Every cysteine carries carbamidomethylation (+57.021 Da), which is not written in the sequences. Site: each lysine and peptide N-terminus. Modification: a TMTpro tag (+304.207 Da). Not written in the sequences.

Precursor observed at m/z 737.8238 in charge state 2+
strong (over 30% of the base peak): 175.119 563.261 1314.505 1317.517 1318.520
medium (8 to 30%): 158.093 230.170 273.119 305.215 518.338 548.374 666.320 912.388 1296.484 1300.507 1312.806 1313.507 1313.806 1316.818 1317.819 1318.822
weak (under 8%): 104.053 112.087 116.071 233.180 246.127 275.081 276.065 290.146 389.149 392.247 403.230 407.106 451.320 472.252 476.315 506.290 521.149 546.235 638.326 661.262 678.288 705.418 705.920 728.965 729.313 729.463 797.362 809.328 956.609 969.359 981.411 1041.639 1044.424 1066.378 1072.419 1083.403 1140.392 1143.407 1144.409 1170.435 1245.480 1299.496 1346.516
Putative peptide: SNCMDCLDR 99%
Modified residues: only the fixed ones; Monoisotopic mass: 1473.6335 Da; Matched intensity: 47%; Cleavages seen: 8 of 8; Neutral mass: 1473.633 Da
Peak assignments: 104.053 immonium M | 112.087 immonium R-NH3 | 158.093 y1-NH3 | 175.119 y1 | 273.119 y2-NH3 | 275.081 internal NC | 276.065 internal DC | 290.146 y2 | 305.215 whole tag | 389.149 internal DCL | 392.247 b1 | 403.230 y3 | 407.106 internal CMD | 506.290 b2 | 521.149 internal NCMD | 546.235 y4-NH3 | 563.261 y4 | 638.326 a3 | 661.262 y5-NH3 | 666.320 b3 | 678.288 y5 | 729.313 parent-NH3++ | 797.362 b4 | 809.328 y6 | 912.388 b5 | 969.359 y7 | 1044.424 a6 | 1066.378 y8-NH3 | 1072.419 b6 | 1083.403 y8

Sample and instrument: Host proteins cross-linked to influenza A haemagglutinin were knocked down by siRNA in A549 cells, and the effect on the host proteome and on haemagglutinin glycosylation after infection was measured. Full proteome and glycopeptide-enriched samples were TMT-labelled, pooled and pre-fractionated before LC-MS/MS; these runs are full-proteome fractions of one TMT set. Experimental condition: organism: Homo sapiens; influenza A virus; strain: A549; material: cells; fraction: F13. Proteins were subjected to digestion with trypsin. The method of fragmentation was HCD.